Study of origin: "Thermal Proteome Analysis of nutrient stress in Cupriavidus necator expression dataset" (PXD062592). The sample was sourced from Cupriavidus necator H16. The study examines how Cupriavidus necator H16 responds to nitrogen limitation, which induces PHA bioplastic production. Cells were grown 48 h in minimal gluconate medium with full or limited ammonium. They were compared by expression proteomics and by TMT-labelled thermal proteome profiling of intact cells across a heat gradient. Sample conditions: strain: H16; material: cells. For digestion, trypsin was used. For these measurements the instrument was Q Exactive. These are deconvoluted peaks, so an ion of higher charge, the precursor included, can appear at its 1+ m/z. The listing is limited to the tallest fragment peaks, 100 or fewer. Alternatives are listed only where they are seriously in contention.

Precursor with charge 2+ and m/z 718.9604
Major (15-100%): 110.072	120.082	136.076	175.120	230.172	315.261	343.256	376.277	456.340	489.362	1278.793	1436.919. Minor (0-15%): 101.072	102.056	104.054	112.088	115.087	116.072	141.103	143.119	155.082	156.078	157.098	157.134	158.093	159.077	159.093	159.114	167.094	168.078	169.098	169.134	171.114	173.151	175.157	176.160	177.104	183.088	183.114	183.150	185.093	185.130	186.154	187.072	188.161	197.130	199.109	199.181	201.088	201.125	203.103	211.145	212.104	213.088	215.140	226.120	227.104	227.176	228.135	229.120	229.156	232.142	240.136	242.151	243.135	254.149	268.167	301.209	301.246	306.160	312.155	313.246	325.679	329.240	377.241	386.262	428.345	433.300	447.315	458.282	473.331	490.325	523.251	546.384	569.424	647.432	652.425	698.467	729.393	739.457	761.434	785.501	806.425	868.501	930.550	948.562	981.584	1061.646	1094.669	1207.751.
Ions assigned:
- 102.056: immonium E
- 136.076: immonium Y
- 230.172: intact tag
- 315.261: a1
- 343.256: b1
- 376.277: y1
- 428.345: a2
- 456.340: b2
- 489.362: y2
- 569.424: b3
- 652.425: y3
- 698.467: b4
- 739.457: y4
- 785.501: b5
- 868.501: y5
- 930.550: b6-H2O
- 948.562: b6
- 981.584: y6
- 1061.646: b7
- 1094.669: y7
- 1436.919: parent
Matches:
  [TMT6plex]-LLIESYLK[TMT6plex] (99%)
Modifications: a TMT 6/10/11-plex tag on the N-terminus and a TMT 6/10/11-plex tag on K8 | Theoretical neutral mass: 1435.9056 Da | Error: +0.5 ppm | Cleavages seen: 7 of 7 | Taxon: Cupriavidus necator | Measured neutral mass: 1435.906 Da | Order not shown by the fragments: none